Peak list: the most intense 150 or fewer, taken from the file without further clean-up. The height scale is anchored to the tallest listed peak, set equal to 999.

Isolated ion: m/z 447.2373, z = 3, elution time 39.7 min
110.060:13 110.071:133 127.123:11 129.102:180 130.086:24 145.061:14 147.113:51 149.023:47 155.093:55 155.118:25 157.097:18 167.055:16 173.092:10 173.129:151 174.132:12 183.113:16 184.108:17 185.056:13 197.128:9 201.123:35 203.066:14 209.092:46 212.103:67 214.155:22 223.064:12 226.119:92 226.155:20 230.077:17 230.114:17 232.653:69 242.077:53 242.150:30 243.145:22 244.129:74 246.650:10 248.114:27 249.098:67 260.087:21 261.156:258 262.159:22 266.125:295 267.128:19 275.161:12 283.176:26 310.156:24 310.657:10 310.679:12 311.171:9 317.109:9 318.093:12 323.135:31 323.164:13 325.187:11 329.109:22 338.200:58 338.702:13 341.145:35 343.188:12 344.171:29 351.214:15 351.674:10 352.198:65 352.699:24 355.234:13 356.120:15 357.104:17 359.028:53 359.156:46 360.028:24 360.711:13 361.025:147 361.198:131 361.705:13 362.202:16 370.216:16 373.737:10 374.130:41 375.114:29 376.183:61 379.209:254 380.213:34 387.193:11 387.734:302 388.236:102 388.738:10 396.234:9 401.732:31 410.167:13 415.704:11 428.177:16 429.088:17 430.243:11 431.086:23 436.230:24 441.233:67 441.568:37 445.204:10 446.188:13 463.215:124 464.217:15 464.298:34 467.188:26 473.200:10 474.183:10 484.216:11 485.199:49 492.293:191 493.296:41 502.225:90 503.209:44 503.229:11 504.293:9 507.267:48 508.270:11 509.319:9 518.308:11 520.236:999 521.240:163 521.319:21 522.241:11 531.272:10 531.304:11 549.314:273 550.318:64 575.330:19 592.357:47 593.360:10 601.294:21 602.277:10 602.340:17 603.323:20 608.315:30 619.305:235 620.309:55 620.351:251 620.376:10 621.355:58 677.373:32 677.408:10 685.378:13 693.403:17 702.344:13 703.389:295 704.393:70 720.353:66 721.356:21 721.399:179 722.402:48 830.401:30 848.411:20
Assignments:
* 147.11 = y1
* 261.16 = y2
* 376.18 = y3
* 463.22 = y4
* 520.24 = y5
* 619.31 = y6
* 310.16 = y6^2+
* 720.35 = y7
* 848.41 = y9
* 266.13 = b2
* 379.21 = b3
* 492.29 = b4
* 246.65 = b4^2+
* 549.31 = b5
* 275.16 = b5^2+
* 620.35 = b6
* 310.68 = b6^2+
* 721.40 = b7
* 129.10 = y1-18
* 130.09 = y1-17
* 243.15 = y2-18
* 244.13 = y2-17
* 359.16 = y3-17
* 445.20 = y4-18
* 502.23 = y5-18
* 503.21 = y5-17
* 601.29 = y6-18
* 602.28 = y6-17
* 702.34 = y7-18
* 351.67 = y7-18^2+
* 387.19 = y8-18^2+
* 830.40 = y9-18
* 415.70 = y9-18^2+
* 248.11 = b2-18
* 249.10 = b2-17
* 531.30 = b5-18
* 602.34 = b6-18
* 603.32 = b6-17
* 703.39 = b7-18
* 352.20 = b7-18^2+
* 401.73 = b8-18^2+
* 430.24 = b9-18^2+
* 531.27 = b11-18^2+
* 351.21 = a3
* 464.30 = a4
* 521.32 = a5
* 592.36 = a6
* 693.40 = a7
* 441.23 = prec-18^3+
* 145.06 = int(GS)
* 157.10 = int(VG)
* 173.09 = int(AT)
* 173.13 = int(TV-28)
* 183.11 = int(TV-18)
* 185.06 = int(SD-18)
* 201.12 = int(TV)
* 203.07 = int(SD)
* 212.10 = int(GAT-18)
* 214.16 = int(QL-28)
* 230.08 = int(DN)
* 230.11 = int(GAT)
* 242.08 = int(GSD-18)
* 242.15 = int(QL)
* 260.09 = int(GSD)
* 317.11 = int(SDN)
* 355.23 = int(QLI)
* 374.13 = int(GSDN)
* 110.07 = imm. H
* 174.13 = int(TV-28) iso1
* 262.16 = y2 iso1
* 267.13 = b2 iso1
* 310.66 = y6^2+ iso1
* 352.70 = b7-18^2+ iso1
* 380.21 = b3 iso1
* 441.57 = prec-18^3+ iso1
* 464.22 = y4 iso1
* 493.30 = b4 iso1
* 503.23 = y5-18 iso1
* 521.24 = y5 iso1
* 522.24 = y5 iso2
* 550.32 = b5 iso1
* 593.36 = a6 iso1
* 620.31 = y6 iso1
* 621.36 = b6 iso1
* 704.39 = b7-18 iso1
* 721.36 = y7 iso1
* 722.40 = b7 iso1
Candidate sequences:
#1 HQLIGATVGSDNK [confident, 99%]
Mods: none; Chemical formula: C56H94N18O20; Precursor mass error: +0.7 ppm; Explained intensity: 75%; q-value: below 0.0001; Species: Chlamydomonas reinhardtii; Neutral mass: 1338.690 Da; Order not shown by the fragments: H1-Q2

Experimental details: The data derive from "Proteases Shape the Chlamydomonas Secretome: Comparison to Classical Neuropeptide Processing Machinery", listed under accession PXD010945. Species: Chlamydomonas reinhardtii. Experimental condition: material: soluble secretome of mating gametes; extract: SDS-PAGE gel slice, tryptic digest. Protease used: trypsin. Data were collected on Orbitrap Fusion.